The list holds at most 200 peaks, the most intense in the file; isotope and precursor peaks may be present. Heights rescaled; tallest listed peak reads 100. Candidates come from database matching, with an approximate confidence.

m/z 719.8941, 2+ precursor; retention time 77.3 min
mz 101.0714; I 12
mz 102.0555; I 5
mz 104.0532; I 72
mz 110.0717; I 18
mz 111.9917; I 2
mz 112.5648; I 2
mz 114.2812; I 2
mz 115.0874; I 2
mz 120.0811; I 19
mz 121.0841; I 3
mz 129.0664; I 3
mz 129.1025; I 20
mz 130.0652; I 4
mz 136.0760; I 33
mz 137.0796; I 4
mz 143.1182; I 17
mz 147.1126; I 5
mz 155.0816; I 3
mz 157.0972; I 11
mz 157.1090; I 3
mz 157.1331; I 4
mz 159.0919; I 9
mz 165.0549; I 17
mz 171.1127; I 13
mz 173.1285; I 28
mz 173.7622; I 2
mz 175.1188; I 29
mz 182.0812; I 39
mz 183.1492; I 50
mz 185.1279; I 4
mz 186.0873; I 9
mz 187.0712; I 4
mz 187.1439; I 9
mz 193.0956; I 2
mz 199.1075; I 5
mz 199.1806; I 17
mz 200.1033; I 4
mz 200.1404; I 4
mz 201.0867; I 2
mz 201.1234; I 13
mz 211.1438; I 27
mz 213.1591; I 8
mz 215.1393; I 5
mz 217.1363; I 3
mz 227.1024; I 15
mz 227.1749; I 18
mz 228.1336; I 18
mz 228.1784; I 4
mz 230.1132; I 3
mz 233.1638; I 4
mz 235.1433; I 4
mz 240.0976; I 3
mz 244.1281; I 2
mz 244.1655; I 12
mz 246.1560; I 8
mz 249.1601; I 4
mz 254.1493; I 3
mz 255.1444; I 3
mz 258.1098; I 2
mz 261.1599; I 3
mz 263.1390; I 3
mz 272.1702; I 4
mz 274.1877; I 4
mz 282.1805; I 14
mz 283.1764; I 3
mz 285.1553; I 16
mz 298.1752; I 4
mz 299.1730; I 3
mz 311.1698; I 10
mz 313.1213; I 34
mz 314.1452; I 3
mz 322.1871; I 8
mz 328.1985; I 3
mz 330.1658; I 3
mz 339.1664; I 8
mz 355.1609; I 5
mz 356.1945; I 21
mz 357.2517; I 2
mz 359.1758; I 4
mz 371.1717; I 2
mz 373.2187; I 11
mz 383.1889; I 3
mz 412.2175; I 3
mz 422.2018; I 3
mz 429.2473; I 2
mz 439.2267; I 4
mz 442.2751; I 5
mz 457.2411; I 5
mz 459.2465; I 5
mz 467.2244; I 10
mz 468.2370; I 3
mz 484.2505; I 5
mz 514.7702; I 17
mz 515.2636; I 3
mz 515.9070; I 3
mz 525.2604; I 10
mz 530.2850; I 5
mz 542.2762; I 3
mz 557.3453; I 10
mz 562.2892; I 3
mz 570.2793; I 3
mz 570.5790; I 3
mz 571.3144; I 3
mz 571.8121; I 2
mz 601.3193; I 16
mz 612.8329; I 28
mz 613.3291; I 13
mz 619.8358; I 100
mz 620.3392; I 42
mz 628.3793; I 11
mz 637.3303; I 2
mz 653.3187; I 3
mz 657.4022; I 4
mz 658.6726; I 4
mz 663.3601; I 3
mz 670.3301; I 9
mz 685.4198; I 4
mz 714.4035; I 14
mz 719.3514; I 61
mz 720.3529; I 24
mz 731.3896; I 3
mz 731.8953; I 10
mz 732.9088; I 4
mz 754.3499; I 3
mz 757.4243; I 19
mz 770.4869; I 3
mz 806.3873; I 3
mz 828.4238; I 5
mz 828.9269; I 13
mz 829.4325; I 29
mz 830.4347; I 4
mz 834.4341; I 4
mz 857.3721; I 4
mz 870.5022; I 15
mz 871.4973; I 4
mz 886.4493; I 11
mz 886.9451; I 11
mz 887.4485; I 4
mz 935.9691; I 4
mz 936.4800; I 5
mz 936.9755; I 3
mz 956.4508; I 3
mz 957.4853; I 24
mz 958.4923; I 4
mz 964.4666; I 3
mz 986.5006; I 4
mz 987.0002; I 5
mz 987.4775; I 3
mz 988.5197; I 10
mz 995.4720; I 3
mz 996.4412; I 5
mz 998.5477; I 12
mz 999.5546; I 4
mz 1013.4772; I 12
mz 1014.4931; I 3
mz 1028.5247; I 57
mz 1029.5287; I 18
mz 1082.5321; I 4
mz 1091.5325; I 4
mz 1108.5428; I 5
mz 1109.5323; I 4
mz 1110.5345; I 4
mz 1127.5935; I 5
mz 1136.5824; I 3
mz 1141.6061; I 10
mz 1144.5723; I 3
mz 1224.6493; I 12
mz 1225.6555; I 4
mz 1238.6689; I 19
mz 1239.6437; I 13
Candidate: SIPIAQDIAAHFR
ID confidence: confident
Modifications: none | Formula: C65H103N19O18 | Error: +0.6 ppm | Intensity explained: 31% | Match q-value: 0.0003 | Protein: Nitrite/sulfite reductase, hemoprotein beta-component, ferrodoxin domain protein (Pden_0655, A1AZS3) | Position in protein: 426-438 | Precursor neutral mass: 1437.774 Da
Marked peaks:
y1: 175.1188
y2: 322.1871
y3: 459.2465
y4: 530.2850
y5: 601.3193
y6: 714.4035
y7: 829.4325
y8: 957.4853
y9: 1028.5247
y9++: 514.7702
y10: 1141.6061
y10++: 571.3144
y11: 1238.6689
y11++: 619.8358
b2: 201.1234
b3: 298.1752
y1-H2O: 157.1090
a2: 173.1285
internal PIA: 282.1805
immonium Q: 101.0714
immonium H: 110.0717
immonium F: 120.0811
immonium F iso1: 121.0841
y10++ iso1: 571.8121
y11++ iso1: 620.3392
y7 iso1: 830.4347
y8 iso1: 958.4923
y9 iso1: 1029.5287
Another precursor seems to contribute: ITPEQLEAAITPR, 2+, precursor 719.90. Ions: b2 215.1393, y2 272.1702, y3 373.2187, y6 628.3793, y7 757.4243, y8 870.5022, y11 1224.6493

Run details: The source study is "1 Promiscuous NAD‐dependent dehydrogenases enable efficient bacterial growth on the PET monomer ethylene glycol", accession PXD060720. The sample was sourced from Paracoccus denitrificans SD1. Experimental condition: material: cells. The peptides result from digestion with trypsin. Fragmentation: HCD; instrument: Orbitrap Exploris 480.